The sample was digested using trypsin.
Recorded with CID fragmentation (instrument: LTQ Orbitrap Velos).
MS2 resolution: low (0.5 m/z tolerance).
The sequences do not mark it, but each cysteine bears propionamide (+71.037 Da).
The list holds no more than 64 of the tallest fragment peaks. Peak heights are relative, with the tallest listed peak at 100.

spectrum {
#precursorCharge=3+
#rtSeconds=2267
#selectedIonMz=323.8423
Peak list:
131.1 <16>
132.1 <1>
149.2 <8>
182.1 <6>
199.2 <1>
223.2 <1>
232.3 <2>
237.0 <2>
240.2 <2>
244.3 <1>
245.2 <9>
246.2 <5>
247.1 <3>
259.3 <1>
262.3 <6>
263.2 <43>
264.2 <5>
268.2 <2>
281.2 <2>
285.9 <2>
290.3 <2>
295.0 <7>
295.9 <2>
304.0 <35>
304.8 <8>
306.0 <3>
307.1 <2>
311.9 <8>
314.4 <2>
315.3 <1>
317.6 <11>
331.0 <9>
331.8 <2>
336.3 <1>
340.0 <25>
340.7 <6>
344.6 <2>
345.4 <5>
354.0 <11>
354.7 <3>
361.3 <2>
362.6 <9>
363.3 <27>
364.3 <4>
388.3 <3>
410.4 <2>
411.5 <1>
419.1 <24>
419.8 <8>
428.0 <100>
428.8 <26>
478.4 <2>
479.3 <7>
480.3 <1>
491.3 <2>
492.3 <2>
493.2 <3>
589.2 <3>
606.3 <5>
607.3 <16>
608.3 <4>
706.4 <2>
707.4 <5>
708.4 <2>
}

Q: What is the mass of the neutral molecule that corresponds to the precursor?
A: In daltons, 968.505, from (m/z − 1.00728) × 3.

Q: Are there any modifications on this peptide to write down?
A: No, none.

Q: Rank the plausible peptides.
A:
1. LHIDEVLM (90%)

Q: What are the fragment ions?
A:
- 245.2: y2-H2O
- 263.2: y2
- 428.8: y7²⁺
- 479.3: b4
- 480.3: b4+i
- 491.3: y4
- 606.3: y5
- 707.4: b6
- 708.4: b6+i

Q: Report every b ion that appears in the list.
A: b4 and b6.

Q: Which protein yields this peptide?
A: Signal recognition particle protein (ffh, Q18BB4), residues 195 to 202.